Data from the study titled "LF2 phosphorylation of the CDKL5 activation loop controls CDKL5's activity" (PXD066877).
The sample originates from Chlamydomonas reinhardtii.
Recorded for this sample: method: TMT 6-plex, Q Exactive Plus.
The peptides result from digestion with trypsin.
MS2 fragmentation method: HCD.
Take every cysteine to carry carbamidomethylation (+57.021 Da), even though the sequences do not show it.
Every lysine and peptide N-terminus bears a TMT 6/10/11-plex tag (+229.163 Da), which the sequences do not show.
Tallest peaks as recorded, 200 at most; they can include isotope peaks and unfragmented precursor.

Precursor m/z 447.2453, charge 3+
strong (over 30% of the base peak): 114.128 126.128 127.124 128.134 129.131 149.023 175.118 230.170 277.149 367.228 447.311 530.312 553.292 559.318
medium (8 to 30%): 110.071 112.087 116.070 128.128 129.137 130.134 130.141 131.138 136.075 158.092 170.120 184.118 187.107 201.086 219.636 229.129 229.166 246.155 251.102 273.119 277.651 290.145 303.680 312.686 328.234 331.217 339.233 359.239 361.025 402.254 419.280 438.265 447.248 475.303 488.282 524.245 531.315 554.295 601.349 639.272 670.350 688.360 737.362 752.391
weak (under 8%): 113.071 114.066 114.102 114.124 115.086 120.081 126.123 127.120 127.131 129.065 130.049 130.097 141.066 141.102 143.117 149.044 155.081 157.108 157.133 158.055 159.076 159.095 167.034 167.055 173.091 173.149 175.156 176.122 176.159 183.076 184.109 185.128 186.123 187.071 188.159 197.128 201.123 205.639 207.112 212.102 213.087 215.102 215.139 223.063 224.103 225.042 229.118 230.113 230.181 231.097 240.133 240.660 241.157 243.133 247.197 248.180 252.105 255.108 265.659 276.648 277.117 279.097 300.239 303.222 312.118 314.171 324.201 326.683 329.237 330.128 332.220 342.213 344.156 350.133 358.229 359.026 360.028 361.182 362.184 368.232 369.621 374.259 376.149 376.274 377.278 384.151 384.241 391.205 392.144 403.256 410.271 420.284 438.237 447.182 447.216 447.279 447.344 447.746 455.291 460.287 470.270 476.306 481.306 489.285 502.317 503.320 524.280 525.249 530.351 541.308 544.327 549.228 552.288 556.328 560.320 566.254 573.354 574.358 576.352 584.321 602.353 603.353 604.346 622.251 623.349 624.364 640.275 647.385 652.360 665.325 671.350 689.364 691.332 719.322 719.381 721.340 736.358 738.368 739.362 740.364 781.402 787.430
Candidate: HADVEAELAR
P(correct): 99%
Chemical formula: C54[13C]4H95N16[15N]O19
Theoretical neutral mass: 1338.7095 Da
Bond coverage: 9 of 9
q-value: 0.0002
From protein: Flagellar associated protein (CHLRE_12g518050v5, A0A2K3D3W4)
Organism: Chlamydomonas reinhardtii
Precursor neutral mass: 1338.714 Da
Residues the ladder does not order: none
Fragment assignments: imm. H at 110.071 | imm. R-17 at 112.087 | reporter ion at 126.123 | reporter ion at 126.128 | reporter ion at 127.120 | reporter ion at 127.124 | reporter ion at 127.131 | reporter ion at 128.128 | reporter ion at 128.134 | reporter ion at 129.131 | reporter ion at 129.137 | reporter ion at 130.134 | reporter ion at 130.141 | reporter ion at 131.138 | y1-18 at 157.108 | int. LA-28 at 157.133 | y1-17 at 158.092 | int. AD-28 at 159.076 | y1-17 13C at 159.095 | int. EA-28 at 173.091 | y1 at 175.118 | y1 13C at 176.122 | int. EA-18 at 183.076 | b1^2 at 184.118 | int. LA at 185.128 | int. AD at 187.071 | int. DV-28 at 187.107 | int. EA at 201.086 | int. VE-28 at 201.123 | int. DV at 215.102 | int. EL-28 at 215.139 | b2^2 at 219.636 | int. VE at 229.118 | y2-17 at 229.129 | cleaved tag at 230.170 | int. EL at 243.133 | y2 at 246.155 | b3^2 at 277.149 | b3^2 13C at 277.651 | int. EAE-18 at 312.118 | int. AEL at 314.171 | b4^2 at 326.683 | int. EAE at 330.128 | a1 at 339.233 | y3-17 at 342.213 | y3 at 359.239 | b1 at 367.228 | b1 13C at 368.232 | b5^2 at 391.205 | a2 at 410.271 | b2 at 438.265 | y4-18 at 470.270 | y4 at 488.282 | y4 13C at 489.285 | y5-18 at 541.308 | b3 at 553.292 | b3 13C at 554.295 | y5 at 559.318 | y5 13C at 560.320 | a4 at 624.364 | b4 at 652.360 | y6-18 at 670.350 | y6-18 13C at 671.350 | y6 at 688.360 | y6 13C at 689.364 | b5 at 781.402 | y7 at 787.430